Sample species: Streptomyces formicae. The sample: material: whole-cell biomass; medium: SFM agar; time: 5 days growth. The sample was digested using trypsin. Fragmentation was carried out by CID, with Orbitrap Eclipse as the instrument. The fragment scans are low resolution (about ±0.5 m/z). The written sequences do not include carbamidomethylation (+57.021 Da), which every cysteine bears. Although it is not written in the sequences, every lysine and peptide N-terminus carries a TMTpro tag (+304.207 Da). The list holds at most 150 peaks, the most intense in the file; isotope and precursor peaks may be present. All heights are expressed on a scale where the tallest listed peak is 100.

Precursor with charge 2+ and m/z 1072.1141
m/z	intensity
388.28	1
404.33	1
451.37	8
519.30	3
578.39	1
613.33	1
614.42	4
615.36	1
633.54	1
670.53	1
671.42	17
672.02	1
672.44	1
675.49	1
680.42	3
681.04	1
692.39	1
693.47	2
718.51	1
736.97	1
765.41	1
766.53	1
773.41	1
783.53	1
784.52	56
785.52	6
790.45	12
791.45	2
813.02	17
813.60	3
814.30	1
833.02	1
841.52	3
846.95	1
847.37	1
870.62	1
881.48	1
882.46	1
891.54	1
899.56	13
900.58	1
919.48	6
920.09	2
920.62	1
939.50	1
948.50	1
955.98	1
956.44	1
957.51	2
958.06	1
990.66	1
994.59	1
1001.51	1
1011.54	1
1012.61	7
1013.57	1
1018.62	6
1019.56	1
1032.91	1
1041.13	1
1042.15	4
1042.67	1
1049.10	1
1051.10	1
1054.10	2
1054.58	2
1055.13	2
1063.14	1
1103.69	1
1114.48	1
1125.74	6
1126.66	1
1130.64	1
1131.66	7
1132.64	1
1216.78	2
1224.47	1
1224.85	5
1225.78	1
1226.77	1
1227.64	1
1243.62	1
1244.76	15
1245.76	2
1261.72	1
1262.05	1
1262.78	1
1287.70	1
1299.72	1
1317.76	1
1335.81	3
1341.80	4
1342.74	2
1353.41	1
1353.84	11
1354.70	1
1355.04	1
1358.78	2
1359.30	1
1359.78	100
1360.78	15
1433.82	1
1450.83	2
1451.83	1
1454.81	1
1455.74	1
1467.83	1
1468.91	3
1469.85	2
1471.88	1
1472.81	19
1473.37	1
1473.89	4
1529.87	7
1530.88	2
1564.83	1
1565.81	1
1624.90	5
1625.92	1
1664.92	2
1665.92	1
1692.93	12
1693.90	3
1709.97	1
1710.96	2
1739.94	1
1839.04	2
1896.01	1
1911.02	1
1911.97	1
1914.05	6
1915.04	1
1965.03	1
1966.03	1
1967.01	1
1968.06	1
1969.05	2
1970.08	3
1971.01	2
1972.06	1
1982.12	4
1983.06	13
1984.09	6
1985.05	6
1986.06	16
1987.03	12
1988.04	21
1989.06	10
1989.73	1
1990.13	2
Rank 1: VDRDEVLLDIGYK
Probability: 99%
Elemental formula: C84[13C]14H161N19[15N]4O29; Calculated monoisotopic mass: 2142.2182 Da; Explained intensity: 67%; Bonds covered: 11 of 12
Annotated peaks: 451.37 is y1, 519.30 is b2, 614.42 is y2, 615.36 is y2 M+1, 671.42 is y3, 680.42 is b9^2, 784.52 is y4, 785.52 is y4 M+1, 790.45 is b4, 791.45 is b4 M+1, 813.02 is y11^2, 899.56 is y5, 900.58 is y5 M+1, 919.48 is b5, 1012.61 is y6, 1013.57 is y6 M+1, 1018.62 is b6, 1019.56 is b6 M+1, 1125.74 is y7, 1126.66 is y7 M+1, 1131.66 is b7, 1132.64 is b7 M+1, 1216.78 is a8, 1224.85 is y8, 1225.78 is y8 M+1, 1244.76 is b8, 1245.76 is b8 M+1, 1335.81 is y9-18, 1341.80 is b9-18, 1353.84 is y9, 1354.70 is y9 M+1, 1359.78 is b9, 1360.78 is b9 M+1, 1450.83 is y10-18, 1468.91 is y10, 1469.85 is y10 M+1, 1472.81 is b10, 1529.87 is b11, 1530.88 is b11 M+1, 1624.90 is y11, 1625.92 is y11 M+1, 1664.92 is a12, 1692.93 is b12, 1693.90 is b12 M+1